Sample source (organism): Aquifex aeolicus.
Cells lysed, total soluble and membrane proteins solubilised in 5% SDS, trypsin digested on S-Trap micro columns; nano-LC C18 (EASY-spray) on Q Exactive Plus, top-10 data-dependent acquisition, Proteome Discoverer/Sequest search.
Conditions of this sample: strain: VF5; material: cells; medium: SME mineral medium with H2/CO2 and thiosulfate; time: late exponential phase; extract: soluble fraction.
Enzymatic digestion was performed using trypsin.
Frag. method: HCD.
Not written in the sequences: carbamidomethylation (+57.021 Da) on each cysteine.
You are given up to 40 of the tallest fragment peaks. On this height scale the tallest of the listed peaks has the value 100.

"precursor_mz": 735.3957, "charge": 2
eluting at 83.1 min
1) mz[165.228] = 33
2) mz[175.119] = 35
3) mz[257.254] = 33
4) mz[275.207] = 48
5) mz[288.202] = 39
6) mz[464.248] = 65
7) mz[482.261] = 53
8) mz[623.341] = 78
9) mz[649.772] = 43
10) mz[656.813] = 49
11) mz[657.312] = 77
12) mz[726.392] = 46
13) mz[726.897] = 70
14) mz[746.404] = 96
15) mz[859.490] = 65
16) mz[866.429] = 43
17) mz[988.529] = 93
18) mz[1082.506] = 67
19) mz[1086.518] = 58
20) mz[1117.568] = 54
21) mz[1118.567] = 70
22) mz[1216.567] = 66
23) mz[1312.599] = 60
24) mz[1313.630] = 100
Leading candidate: (pyro)-QIKEELENDLKK
Estimated confidence: 0.99
Competing matches: nothing close
Chemical formula: C64H108N16O23; Monoisotopic mass: 1468.7773 Da; Precursor error: -0.3 ppm; Cleavages seen: 7 of 11; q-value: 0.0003; Organism: Aquifex aeolicus; Order not shown by the fragments: Q1-I2, E7-D9
Fragment assignments: 275.207 = y2; 746.404 = y6; 859.490 = y7; 988.529 = y8; 1117.568 = y9; 623.341 = y10^2+; 482.261 = b4; 1082.506 = b9; 464.248 = b4-H2O; 726.392 = precursor-H2O^2+; 726.897 = precursor-H2O^2+ 13C; 1118.567 = y9 13C